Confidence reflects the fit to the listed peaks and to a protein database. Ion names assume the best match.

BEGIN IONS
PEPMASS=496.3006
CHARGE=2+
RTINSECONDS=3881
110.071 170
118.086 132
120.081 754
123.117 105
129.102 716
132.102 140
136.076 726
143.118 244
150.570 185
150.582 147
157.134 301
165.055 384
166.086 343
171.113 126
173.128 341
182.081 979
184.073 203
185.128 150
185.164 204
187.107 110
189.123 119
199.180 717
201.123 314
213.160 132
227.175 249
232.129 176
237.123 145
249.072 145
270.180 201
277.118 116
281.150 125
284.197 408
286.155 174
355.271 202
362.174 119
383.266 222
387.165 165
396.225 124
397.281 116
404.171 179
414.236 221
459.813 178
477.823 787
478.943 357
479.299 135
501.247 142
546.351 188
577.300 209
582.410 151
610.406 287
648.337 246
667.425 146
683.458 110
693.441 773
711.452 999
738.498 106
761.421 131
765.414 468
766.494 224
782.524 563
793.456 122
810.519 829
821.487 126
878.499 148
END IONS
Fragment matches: 136.08 = Y immonium, 143.12 = a2, 171.11 = b2, 182.08 = y1, 281.15 = y2, 582.41 = a6, 610.41 = b6, 683.46 = a7, 693.44 = b7-H2O, 711.45 = b7, 782.52 = a8, 810.52 = b8, 821.49 = y7
Sequence: GLARLVTVY [very strong]
Modifications: none
Theoretical neutral mass: 990.5862 Da
Precursor mass error: +0.4 ppm
Intensity explained: 33%
Bonds covered: 4 of 8
Organism: Homo sapiens
Precursor neutral mass: 990.587 Da

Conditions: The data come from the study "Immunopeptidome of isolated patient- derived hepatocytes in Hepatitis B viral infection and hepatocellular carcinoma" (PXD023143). The sample material stems from Homo sapiens. Sample details: extract: HLA-I bound peptides (immunoprecipitation). Protease digestion: not performed. Recorded with HCD fragmentation (instrument: Orbitrap Fusion Lumos).